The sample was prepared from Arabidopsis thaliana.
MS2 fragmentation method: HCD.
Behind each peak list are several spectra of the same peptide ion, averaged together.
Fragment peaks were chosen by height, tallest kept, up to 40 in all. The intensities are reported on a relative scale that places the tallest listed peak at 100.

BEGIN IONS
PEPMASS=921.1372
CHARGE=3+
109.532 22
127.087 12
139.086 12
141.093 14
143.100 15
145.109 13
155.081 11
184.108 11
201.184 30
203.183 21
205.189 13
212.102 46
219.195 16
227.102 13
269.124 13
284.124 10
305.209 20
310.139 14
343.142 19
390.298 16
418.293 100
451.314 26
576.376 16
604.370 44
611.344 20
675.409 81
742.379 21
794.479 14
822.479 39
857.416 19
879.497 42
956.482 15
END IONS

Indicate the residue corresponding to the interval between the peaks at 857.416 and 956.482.
The gap comes to 99.066. The residue that fits is valine (V), residue mass 99.068.

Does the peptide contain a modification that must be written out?
Yes, as follows: an iTRAQ 8-plex tag on the N-terminus, carbamidomethylation on C18 and an iTRAQ 8-plex tag on K19.

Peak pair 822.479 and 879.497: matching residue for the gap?
The peaks are 57.018 apart, matching glycine (G) with residue mass 57.021.

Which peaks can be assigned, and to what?
* 451.314 = y1
* 611.344 = y2
* 742.379 = y3
* 857.416 = y4
* 956.482 = y5
* 418.293 = b1
* 604.370 = b2
* 675.409 = b3
* 822.479 = b4
* 879.497 = b5
* 390.298 = a1
* 576.376 = a2
* 794.479 = a4
* 127.087 = GP-CO internal
* 155.081 = GP internal
* 184.108 = PN-CO internal
* 212.102 = PN internal
* 227.102 = PE internal
* 269.124 = GPN internal
* 284.124 = GPE internal
* 343.142 = PNM internal
* 305.209 = cleaved tag

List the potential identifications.
(+304.21)-IWAFGPETTGPNMVVDMC(+57.02)K(+304.21)
How sure: firm, 99%

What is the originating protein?
Elongation factor 2 (LOS1, Q9ASR1), residues 634 to 652.

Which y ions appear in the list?
y1, y2, y3, y4 and y5.

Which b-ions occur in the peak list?
b1, b2, b3, b4 and b5.